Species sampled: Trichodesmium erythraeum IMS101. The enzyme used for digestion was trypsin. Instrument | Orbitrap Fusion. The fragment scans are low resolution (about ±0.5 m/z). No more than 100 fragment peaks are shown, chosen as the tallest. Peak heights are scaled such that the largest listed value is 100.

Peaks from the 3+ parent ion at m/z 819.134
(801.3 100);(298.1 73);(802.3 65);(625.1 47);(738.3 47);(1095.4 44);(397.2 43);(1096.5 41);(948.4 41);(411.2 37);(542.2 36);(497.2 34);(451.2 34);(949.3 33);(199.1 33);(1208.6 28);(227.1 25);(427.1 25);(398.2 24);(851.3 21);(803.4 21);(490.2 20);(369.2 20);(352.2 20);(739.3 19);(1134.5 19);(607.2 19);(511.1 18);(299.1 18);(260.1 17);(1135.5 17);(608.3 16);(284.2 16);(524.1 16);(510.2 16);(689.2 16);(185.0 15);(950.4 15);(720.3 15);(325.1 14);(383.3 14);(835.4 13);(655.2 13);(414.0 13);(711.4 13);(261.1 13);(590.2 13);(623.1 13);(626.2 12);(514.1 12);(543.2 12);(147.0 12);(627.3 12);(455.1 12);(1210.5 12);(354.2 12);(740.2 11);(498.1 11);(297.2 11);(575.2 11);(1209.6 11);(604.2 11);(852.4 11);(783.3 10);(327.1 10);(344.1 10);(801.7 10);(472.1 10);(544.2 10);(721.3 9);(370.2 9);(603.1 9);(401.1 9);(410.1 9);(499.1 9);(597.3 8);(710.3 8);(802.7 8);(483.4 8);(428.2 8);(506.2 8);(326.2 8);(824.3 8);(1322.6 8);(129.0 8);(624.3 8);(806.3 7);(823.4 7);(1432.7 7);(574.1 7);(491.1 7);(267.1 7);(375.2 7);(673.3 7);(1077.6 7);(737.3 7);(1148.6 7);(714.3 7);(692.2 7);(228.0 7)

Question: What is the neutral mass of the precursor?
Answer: Evaluating 3 × (m/z − 1.00728) gives 2454.380 Da.

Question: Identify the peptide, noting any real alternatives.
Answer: ILALVPGGIGDQILFFPTLDDLK - 99%

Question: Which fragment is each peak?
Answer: 129.0 -> y1-18, 147.0 -> y1, 199.1 -> a2, 227.1 -> b2, 260.1 -> y2, 298.1 -> b3, 375.2 -> y3, 401.1 -> y7(2+), 411.2 -> b4, 490.2 -> y4, 491.1 -> y4 isotope, 510.2 -> b5, 607.2 -> b6, 783.3 -> y13(2+) or y7-18, 801.3 -> y7, 948.4 -> y8, 1077.6 -> y9-18, 1095.4 -> y9, 1134.5 -> b12, 1135.5 -> b12 isotope, 1208.6 -> y10, 1209.6 -> y10 isotope, 1432.7 -> y12-17

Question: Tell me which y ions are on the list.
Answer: y1, y2, y3, y4, y7, y8, y9 and y10.

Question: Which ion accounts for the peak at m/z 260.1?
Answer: m/z 260.1, ion y2, the last 2 residues (LK), charge 1+.

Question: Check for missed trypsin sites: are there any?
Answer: None were missed.